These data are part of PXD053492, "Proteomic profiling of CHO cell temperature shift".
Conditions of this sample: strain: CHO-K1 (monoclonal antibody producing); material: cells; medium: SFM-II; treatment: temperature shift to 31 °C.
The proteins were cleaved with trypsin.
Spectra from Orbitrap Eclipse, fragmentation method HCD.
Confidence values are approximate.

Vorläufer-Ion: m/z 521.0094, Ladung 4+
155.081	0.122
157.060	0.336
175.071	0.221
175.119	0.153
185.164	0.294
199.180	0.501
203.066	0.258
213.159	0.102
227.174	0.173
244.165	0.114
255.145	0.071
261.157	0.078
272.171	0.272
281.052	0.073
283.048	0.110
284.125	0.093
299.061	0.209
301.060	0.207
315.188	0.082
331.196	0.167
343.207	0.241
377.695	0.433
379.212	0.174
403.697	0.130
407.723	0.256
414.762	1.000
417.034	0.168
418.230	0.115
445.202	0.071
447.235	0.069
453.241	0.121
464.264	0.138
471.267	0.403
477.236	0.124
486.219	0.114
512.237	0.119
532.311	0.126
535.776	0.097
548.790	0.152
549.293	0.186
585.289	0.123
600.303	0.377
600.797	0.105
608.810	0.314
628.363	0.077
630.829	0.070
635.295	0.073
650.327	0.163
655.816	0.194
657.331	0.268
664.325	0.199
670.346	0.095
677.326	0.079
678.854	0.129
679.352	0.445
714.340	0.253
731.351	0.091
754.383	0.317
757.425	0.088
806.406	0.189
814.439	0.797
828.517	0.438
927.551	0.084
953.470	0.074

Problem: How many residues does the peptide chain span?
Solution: The peptide is 18 residues long.

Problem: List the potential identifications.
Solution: DRVDVEKVEEQPGEQAPR (near certain, 99%)

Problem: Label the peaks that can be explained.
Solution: 175.119 y1, 255.145 y2-NH3, 272.171 y2, 284.125 internal PGE, 343.207 y3, 377.695 y7^2, 471.267 y4, 486.219 internal VEEQ, 535.776 b9^2, 600.303 y5, 655.816 b11-NH3^2, 657.331 y6, 664.325 b11^2, 714.340 b6, 754.383 y7

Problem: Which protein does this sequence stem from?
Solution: Hepatoma-derived growth factor-related protein 2 (Hdgfl2, A0A9J7K943), residues 574 to 591 (other genes whose proteins hold it: 2).